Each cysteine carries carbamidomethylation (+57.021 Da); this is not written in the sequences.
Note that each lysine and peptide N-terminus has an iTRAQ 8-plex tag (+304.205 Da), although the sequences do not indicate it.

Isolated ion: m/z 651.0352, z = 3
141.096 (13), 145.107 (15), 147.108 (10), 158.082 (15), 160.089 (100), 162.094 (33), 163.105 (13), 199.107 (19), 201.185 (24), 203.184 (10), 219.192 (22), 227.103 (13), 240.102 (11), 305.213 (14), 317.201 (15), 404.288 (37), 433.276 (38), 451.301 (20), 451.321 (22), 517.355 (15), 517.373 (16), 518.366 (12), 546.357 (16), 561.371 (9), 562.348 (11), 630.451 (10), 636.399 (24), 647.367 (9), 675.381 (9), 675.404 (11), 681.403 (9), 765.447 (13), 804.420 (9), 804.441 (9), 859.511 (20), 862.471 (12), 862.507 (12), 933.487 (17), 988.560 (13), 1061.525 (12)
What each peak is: 451.321 = y1 +K, 636.399 = y3 +GQ, 765.447 = y4 +E, 862.507 = y5 +P, 404.288 = b1 +V, 517.373 = b2 +L, 630.451 = b3 +I, 859.511 = b6 +GGD, 988.560 = b7 +E, 561.371 = y2-H2O, 562.348 = y2-NH3, 305.213 = intact tag
Best hit: VLIGGDETPEGQK (confidence 0.99)
Calculated monoisotopic mass: 1950.0883 Da
Precursor error: -2.3 ppm
Intensity explained: 28%
From protein: UDP-glucose 6-dehydrogenase (Ugdh, O70475)
Location: 178-190
Species: Mus musculus
Precursor neutral mass: 1950.084 Da

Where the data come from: This sample is of Mus musculus origin. Recorded for this sample: material: cultured fibroblast cells; time: 24 h treatment; medium: DMEM with 10% fetal bovine serum; mixed in run: normal NIH-3T3 and Ras-transformed NIH-3T3 cells treated with vehicle (DMSO), geldanamycin, PU-H71 or pochoxime A. Protein digestion was performed with trypsin. The measurements were made on TripleTOF 5600.